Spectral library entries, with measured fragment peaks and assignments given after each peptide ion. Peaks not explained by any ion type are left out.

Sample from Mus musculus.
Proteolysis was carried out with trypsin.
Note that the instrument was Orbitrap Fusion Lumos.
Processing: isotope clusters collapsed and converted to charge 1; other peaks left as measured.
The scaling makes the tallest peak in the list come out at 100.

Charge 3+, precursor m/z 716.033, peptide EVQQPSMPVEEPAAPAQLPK
169.097 <4> "internal-PA"
169.133 <3> "internal-PV-28"
197.128 <2> "internal-PV"
201.123 <1> "a2"
240.134 <4> "internal-PAA"
244.165 <5> "y2"
257.124 <6> "internal-QQ"
259.092 <1> "internal-EE"
297.156 <2> "internal-PAQ"
326.171 <6> "internal-PVE"
339.166 <9> "b3-18"
357.177 <1> "b3"
410.239 <3> "internal-PAQL"
455.213 <7> "internal-PVEE"
467.223 <4> "b4-18"
485.237 <4> "b4"
641.295 <4> "internal-PSMPVE"
653.397 <34> "y6"
724.435 <12> "y7"
782.346 <6> "b7-18"
795.471 <8> "y8"
800.361 <18> "b7"
892.524 <100> "y9"
996.480 <4> "b9"
1021.566 <7> "y10"
1125.522 <4> "b10"
1150.611 <6> "y11"
1254.566 <7> "b11"
1346.731 <10> "y13"
1661.852 <6> "y16"
2146.079 <8> "parent"
Confidence in the match: 99%